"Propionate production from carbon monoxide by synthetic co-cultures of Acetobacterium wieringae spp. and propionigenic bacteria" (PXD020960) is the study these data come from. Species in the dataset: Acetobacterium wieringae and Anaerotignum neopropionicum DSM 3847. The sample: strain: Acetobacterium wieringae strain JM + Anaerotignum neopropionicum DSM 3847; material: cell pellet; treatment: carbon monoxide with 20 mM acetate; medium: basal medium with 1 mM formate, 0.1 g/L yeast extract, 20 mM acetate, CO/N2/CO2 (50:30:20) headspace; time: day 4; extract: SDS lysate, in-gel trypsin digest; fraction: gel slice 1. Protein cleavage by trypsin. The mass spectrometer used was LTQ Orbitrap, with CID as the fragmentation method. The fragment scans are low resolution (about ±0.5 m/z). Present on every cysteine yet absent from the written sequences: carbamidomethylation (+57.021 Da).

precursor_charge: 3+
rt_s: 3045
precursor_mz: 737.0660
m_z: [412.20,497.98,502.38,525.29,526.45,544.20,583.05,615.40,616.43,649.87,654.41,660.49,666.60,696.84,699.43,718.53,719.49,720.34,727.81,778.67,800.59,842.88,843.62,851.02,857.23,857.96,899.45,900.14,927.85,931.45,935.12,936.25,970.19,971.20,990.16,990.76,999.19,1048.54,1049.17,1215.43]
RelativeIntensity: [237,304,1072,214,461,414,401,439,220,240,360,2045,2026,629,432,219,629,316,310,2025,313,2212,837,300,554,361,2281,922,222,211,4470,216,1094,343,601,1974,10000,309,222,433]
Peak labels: 497.98 is y8++; 526.45 is y9++ +G; 583.05 is y10++ +I; 696.84 is y12++ +DL; 778.67 is y13++ +Y; 842.88 is y14++ +E; 935.12 is y16++ +AL; 999.19 is y17++ +Q; 666.60 is y17+++; 1048.54 is y18++ +V; 412.20 is b4; 525.29 is b5 +L; 654.41 is b6 +E; 843.62 is b15++; 660.49 is y17-H2O+++
Candidate: IVQALEYDLIGDIKNEFTK [secure]
Mods: none
Formula: C101H161N23O32
Calculated monoisotopic mass: 2208.1678 Da
Mass error: +3.8 ppm
Explained intensity: 65%
Cleavages seen: 11 of 18
Protein match: Ribosomal protein uS12 methylthiotransferase RimO (rimO, A0A5D0WSM3)
Residues: 432-450